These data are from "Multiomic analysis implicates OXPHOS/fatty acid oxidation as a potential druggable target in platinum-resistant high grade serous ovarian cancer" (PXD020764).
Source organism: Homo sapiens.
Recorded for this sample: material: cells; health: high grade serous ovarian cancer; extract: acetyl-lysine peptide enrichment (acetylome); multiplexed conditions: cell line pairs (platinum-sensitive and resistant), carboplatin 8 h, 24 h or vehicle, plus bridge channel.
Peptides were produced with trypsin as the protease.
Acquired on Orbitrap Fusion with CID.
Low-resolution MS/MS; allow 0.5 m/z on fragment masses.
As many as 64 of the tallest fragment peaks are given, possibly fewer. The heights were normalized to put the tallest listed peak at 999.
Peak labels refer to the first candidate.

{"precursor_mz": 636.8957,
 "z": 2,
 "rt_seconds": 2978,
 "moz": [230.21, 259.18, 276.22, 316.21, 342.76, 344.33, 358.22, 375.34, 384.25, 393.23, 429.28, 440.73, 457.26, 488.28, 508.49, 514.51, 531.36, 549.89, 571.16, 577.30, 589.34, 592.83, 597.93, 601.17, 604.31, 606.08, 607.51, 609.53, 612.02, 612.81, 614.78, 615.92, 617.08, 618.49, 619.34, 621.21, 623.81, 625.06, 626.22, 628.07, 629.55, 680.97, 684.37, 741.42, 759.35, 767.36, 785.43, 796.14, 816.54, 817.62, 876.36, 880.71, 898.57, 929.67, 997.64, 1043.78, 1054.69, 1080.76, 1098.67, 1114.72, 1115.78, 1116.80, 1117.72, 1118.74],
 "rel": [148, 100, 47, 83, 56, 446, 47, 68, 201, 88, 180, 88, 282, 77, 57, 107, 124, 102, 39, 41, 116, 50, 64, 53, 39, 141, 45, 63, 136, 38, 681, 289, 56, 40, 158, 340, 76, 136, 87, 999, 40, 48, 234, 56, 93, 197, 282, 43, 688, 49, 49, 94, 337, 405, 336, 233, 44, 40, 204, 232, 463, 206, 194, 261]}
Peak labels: y2-NH3 259.18; y2 276.22; a1 316.21; b4++ 342.76; b1 344.33; y3-NH3 358.22; y3 375.34; b5++ 393.23; a2 429.28; b2 457.26; y4 488.28; b8++ 549.89; y5 589.34; prec-H2O++ 628.07; b4 684.37; y6-H2O 741.42; y6 759.35; b5 785.43; y7 816.54; y7 isotope 817.62; b6 898.57; y8 929.67; b7 997.64; b8-H2O 1080.76; b8 1098.67
Plausible peptides:
* (tmt)-NIGK(ac)TLVTR (confidence 99%)
Modified residues: a TMT 6/10/11-plex tag on the N-terminus and acetylation on K4
Calculated mass: 1271.7764 Da
Intensity explained: 50%
Bonds covered: 8 of 8
Protein match: Small ribosomal subunit protein eS1 (RPS3A, P61247)
Taxon: Homo sapiens
Precursor neutral mass: 1271.777 Da
Residues the ladder does not order: none